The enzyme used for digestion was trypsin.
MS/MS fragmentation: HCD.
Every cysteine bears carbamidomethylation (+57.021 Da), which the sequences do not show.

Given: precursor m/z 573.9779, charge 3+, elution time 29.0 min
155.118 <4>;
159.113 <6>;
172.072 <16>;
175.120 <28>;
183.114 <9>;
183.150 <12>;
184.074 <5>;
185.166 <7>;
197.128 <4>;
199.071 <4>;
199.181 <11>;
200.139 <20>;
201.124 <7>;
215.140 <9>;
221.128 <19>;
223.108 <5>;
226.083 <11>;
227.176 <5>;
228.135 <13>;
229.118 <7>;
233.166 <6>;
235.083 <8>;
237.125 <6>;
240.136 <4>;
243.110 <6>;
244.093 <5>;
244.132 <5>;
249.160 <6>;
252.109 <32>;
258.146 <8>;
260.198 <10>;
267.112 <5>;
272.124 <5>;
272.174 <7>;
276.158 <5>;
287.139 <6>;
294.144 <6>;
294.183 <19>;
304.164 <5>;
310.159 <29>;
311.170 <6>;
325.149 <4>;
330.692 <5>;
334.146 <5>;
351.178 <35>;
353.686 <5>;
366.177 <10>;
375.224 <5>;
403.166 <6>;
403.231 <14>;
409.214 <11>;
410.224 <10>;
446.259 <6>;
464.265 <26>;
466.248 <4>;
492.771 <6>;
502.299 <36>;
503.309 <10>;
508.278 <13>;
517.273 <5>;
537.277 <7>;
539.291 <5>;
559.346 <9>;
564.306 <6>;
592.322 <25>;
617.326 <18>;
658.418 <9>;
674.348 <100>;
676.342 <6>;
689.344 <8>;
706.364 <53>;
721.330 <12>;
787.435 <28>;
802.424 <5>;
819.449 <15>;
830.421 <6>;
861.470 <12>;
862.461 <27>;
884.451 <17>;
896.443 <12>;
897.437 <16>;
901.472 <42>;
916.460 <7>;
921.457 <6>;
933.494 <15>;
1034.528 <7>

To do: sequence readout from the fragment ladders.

The precursor appears at m/z 573.9779 with charge 3+; its neutral mass is 1718.912 Da.

y series from the C-terminal end, starting value H2O + H+ (19.018):
y1 175.120: +156.102 = R
y2 304.164: +129.044 = E
y3 403.231: +99.067 = V
y4 502.299: +99.068 = V
y5 617.326: +115.027 = D
y6 674.348: +57.022 = G
y7 787.435: +113.087 = L/I
y8 901.472: +114.037 = N
MH+ minus the last y ion: 818.45 = unidentified residues

b series read N-terminus first; origin at a proton (1.007):
b2 252.109: +251.102 = a mass that would fit H + N
b3 351.178: +99.069 = V
b4 464.265: +113.087 = L/I
b5 592.322: +128.057 = Q
b6 706.364: +114.042 = N
b7 819.449: +113.085 = L/I
b8 933.494: +114.045 = N

Result: [251.102 Da]VLQNLNLGDVVER, incomplete where a mass is shown. I and L are not distinguished.

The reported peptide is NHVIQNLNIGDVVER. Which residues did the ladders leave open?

NH accounts for the 251.102 gap (calc. 251.102).
Its calculated mass is 1718.906 Da, and the precursor gives 1718.912.

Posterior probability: 99%
Marked peaks: y6 at 674.348, b6 at 706.364, y8 at 901.472, y4 at 502.299, b3 at 351.178, b2 at 252.109, y1 at 175.120, y7 at 787.435, b4 at 464.265, b5 at 592.322, internal NL-CO at 200.139, y5 at 617.326, y8-NH3 at 884.451, b8 at 933.494, b7 at 819.449, y3 at 403.231, internal NL at 228.135, b7^2+ at 410.224, b6-NH3 at 689.344, b2-NH3 at 235.083, internal VE at 229.118, b8-NH3 at 916.460, internal VE-CO at 201.124, y2-NH3 at 287.139, internal QN at 243.110, b6^2+ at 353.686, y2 at 304.164, b7-NH3 at 802.424, internal GDV at 272.124